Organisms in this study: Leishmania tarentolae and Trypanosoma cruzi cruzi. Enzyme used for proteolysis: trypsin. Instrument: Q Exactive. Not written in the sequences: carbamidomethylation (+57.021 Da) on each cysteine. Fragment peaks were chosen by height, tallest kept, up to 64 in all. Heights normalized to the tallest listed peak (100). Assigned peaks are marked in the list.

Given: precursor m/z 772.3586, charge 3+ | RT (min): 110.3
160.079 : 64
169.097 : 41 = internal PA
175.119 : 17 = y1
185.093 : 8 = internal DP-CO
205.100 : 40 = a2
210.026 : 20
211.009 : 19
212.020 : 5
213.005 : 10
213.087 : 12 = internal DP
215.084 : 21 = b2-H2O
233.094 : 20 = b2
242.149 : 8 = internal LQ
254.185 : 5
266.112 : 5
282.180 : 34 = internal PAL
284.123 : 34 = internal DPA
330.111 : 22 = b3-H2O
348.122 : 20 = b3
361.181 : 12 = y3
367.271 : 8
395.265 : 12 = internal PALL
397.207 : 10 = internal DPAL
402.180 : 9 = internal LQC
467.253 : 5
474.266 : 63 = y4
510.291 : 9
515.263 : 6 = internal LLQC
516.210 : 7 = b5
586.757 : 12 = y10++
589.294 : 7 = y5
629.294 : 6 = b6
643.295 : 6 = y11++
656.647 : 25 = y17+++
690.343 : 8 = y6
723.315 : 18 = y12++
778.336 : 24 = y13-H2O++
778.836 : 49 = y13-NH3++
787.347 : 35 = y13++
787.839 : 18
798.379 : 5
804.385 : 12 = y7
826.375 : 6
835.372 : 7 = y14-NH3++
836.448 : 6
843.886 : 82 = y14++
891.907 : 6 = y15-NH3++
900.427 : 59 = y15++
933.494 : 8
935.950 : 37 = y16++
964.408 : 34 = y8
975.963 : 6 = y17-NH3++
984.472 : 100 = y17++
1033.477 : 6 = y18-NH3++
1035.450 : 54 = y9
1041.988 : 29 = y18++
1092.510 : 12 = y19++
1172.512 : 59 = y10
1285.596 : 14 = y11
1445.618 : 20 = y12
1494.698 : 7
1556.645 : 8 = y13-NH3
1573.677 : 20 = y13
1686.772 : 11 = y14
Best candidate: MTDPALLQCLHACNTDIGER
P(correct): 99%
Not ruled out: none
Chemical formula: C94H155N29O33S3 | Matched intensity: 85% | Bond coverage: 18 of 19 | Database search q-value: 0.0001 | Precursor neutral mass: 2314.054 Da